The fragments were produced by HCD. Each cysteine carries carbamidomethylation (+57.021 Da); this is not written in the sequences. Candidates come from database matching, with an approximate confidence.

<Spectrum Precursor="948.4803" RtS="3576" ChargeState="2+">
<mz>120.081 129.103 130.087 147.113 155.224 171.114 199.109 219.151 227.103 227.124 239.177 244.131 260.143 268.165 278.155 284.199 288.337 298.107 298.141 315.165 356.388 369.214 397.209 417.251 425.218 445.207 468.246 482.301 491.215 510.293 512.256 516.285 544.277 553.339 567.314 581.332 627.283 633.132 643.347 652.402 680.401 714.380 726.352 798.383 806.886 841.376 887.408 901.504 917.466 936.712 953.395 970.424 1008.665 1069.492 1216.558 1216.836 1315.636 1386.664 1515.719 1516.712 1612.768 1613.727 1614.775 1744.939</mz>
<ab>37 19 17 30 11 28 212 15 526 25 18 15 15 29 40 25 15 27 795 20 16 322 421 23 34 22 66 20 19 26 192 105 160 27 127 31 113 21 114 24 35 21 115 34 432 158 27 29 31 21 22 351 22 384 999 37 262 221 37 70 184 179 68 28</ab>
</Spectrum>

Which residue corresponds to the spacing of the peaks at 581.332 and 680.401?
Peak-to-peak difference 99.069; matches valine (V), residue mass 99.068.

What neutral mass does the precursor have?
Subtract 1.00728 from the m/z and multiply the result by 2: 1894.946 Da.

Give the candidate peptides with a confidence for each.
LGIPEAVFVEDVDSFMK
Assignment confidence: 0.99

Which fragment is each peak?
y1 = 147.113, y2 = 278.155, y3 = 425.218, y4 = 512.256, y5 = 627.283, y6 = 726.352, y7 = 841.376, y8 = 970.424, y9 = 1069.492, y10 = 1216.558, y11 = 1315.636, y12 = 1386.664, y13 = 1515.719, y14 = 1612.768, y14++ = 806.886, b2 = 171.114, b3 = 284.199, b5 = 510.293, b6 = 581.332, b7 = 680.401, y1-H2O = 129.103, y1-NH3 = 130.087, y2-H2O = 260.143, y8-NH3 = 953.395, a5 = 482.301, a6 = 553.339, a7 = 652.402, internal PE-CO = 199.109, internal PE = 227.103, internal GIP = 268.165, internal PEA = 298.141, internal GIPE = 397.209, internal AVFV = 417.251, internal FVED = 491.215, internal PEAVF = 544.277, internal PEAVFV = 643.347, Imm-F = 120.081

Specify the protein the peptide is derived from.
Prefoldin subunit 3 (VBP1, P61758), residues 23 to 39.